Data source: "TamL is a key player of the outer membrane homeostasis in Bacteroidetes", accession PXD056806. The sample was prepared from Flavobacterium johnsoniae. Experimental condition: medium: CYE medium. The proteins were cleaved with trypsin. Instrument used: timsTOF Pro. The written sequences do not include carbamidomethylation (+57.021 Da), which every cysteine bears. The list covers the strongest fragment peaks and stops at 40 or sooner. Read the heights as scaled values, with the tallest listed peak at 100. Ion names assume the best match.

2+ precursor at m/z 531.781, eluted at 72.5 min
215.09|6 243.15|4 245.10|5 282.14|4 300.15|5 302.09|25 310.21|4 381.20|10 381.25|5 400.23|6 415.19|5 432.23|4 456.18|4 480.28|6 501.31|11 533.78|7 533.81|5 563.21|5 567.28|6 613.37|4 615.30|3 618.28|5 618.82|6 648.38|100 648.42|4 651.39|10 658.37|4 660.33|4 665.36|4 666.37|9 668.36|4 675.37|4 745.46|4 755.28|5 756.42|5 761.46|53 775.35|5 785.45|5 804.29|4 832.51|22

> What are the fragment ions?
501.31 = y4, 648.38 = y5, 761.46 = y6, 832.51 = y7, 302.09 = b3, 415.19 = b4, 775.35 = b7

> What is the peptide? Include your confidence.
{"DDAIFNVLR": "near certain, 99%"}